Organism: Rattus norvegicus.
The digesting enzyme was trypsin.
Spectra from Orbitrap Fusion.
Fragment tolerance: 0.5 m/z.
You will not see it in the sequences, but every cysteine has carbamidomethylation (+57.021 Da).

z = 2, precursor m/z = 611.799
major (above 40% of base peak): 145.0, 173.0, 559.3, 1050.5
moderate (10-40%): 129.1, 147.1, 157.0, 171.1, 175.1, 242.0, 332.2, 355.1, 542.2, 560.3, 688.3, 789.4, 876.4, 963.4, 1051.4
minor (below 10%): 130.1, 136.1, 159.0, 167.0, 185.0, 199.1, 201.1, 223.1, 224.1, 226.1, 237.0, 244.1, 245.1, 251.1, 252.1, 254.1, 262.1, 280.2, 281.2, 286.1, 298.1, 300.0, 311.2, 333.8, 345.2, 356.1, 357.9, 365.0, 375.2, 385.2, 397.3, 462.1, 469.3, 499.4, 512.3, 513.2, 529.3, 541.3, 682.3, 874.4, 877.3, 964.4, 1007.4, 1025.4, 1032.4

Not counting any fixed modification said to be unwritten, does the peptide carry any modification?
No.

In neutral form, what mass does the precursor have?
1221.583 Da [(m/z − 1.00728) × 2].

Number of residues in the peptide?
It contains 12 residues.

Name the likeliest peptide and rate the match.
TASSSTEPSISR
Probability correct: 0.99
Competing matches: none close

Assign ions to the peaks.
145.0 [a2], 157.0 [y1-H2O], 173.0 [b2], 175.1 [y1], 242.0 [b3-H2O], 244.1 [y2-H2O], 262.1 [y2], 375.2 [y3], 462.1 [y4], 541.3 [y5-H2O], 542.2 [y5-NH3], 559.3 [y5], 560.3 [y5 M+1], 688.3 [y6], 789.4 [y7], 876.4 [y8], 877.3 [y8 M+1], 963.4 [y9], 964.4 [y9 M+1], 1032.4 [y10-H2O], 1050.5 [y10], 1051.4 [y10 M+1]

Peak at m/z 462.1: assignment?
Peak m/z 462.1 -> y4: the last 4 residues (SISR), charge 1+.

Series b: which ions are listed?
b2.

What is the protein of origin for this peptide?
Oxysterol-binding protein (Osbpl6, A6HMH4), residues 42 to 53.

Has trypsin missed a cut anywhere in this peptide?
No, none.